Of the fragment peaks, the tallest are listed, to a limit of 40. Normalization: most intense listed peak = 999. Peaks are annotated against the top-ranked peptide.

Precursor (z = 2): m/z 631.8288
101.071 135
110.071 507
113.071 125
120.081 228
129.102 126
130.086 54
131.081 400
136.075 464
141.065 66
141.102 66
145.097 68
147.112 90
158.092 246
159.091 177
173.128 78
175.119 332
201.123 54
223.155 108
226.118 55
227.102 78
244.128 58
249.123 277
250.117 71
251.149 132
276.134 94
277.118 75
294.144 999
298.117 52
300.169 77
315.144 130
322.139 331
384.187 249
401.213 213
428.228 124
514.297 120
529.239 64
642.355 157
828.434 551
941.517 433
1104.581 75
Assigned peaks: y1 175.119 | y3 401.213 | y4 514.297 | y5 642.355 | y6 828.434 | y7 941.517 | y8 1104.581 | b2 322.139 | y1-NH3 158.092 | y3-NH3 384.187 | a1 131.081 | a2 294.144 | internal-PE 227.102 | internal-IW 300.169 | internal-WQ 315.144 | internal-IWQ 428.228 | imm. Q 101.071 | imm. Y 136.075 | imm. W 159.091
Proposed sequence: (cam)-TYIWQIPER
Conf.: 75%
Neutral mass: 1261.643 Da

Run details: Organism: Rattus norvegicus. Scent marks, urine or clitoral gland extracts diluted in 25 mM ammonium bicarbonate, in-solution trypsin digestion; nanoLC C18 (50 cm) 3-40% acetonitrile gradient, Q Exactive or Q Exactive HF, DDA top-10 HCD, label-free quantification. Experimental condition: method: nanoLC-MS/MS, data-dependent acquisition, label-free. For digestion, trypsin was used.